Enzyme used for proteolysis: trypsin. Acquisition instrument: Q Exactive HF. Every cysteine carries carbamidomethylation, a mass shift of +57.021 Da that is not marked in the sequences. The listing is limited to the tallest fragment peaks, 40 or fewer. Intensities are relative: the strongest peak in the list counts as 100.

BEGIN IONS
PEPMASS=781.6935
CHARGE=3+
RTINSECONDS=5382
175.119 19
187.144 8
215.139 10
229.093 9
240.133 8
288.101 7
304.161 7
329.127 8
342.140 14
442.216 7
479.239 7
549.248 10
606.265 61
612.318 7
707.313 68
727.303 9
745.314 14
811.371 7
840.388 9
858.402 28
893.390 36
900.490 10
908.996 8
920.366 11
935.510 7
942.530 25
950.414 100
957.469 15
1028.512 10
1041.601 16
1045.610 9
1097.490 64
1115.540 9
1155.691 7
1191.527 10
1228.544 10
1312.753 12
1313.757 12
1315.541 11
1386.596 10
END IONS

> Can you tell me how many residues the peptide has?
Number of residues: 21.

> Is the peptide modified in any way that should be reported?
No, there is none to report.

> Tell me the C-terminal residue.
Arginine (R).

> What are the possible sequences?
LTDSPCALVASMFGWTGNMER
Estimated probability: 0.99
Close rivals: nothing close

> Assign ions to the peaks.
950.414: y8 | 707.313: y6 | 1097.490: y9 | 606.265: y5 | 893.390: y7 | 858.402: b8 | 175.119: y1 | 957.469: b9 | 745.314: b7 | 1315.541: y11 | 1028.512: b10 | 549.248: y4 | 1386.596: y12 | 215.139: b2 | 840.388: b8-H2O | 727.303: b7-H2O | 1115.540: b11 | 329.127: internal PCA | 187.144: a2 | 612.318: internal PCALVA | 304.161: y2

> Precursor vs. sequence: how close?
That is an error of +4.0 ppm, since the calculated m/z is 781.6904.

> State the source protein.
Heat shock protein 83 (100114164, A0A7M7G1R4), residues 641 to 661.

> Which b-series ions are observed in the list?
b2, b7, b8, b9, b10 and b11.